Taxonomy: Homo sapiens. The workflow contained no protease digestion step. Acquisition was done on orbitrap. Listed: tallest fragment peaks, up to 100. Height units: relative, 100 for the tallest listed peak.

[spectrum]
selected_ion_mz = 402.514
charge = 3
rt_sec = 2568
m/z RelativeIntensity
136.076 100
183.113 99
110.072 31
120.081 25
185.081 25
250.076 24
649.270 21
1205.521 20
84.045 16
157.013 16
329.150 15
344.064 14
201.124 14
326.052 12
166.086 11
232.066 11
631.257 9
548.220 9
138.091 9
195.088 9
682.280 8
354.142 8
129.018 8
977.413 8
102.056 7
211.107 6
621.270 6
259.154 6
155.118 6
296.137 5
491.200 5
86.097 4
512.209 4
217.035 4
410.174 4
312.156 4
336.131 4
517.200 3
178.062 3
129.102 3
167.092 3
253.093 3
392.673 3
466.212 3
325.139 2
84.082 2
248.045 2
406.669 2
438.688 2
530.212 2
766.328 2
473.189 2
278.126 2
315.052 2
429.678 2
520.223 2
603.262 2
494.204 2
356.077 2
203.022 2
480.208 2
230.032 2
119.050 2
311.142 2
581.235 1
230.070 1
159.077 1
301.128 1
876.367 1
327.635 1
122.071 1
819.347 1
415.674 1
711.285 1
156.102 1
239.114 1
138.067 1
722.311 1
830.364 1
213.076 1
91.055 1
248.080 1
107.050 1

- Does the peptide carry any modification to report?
  Nope.

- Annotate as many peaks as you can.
  136.076 immonium Y; 110.072 immonium H; 120.081 immonium F; 1205.521 p; 84.045 immonium E-H2O; 329.150 y2; 201.124 a2; 166.086 y1; 682.280 y5; 354.142 int HTD; 977.413 y8; 102.056 a1; 211.107 b2-H2O; 296.137 int TGH; 491.200 int HTDH; 410.174 y6^2; 312.156 b3-H2O; 336.131 int HTD-H2O; 466.212 y3; 438.688 y7^2; 278.126 int TGH-H2O; 429.678 y7-H2O^2; 603.262 p^2; 480.208 y8-H2O^2; 311.142 y2-H2O; 581.235 y4; 876.367 y7; 819.347 y6; 722.311 b7-H2O

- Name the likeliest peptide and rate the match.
  EVTGHTDHYF
Probability correct: 0.99

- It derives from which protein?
  Cadherin EGF LAG seven-pass G-type receptor 3 (CELSR3, Q9NYQ7), residues 2214 to 2223.

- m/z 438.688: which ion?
  The peak at m/z 438.688 is the ion y7^2, which here means the last 7 residues (GHTDHYF), charge 2+.

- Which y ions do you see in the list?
  y1, y2, y3, y4, y5, y6, y7 and y8.

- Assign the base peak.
  That's immonium Y at m/z 136.076, in other words the immonium ion of tyrosine.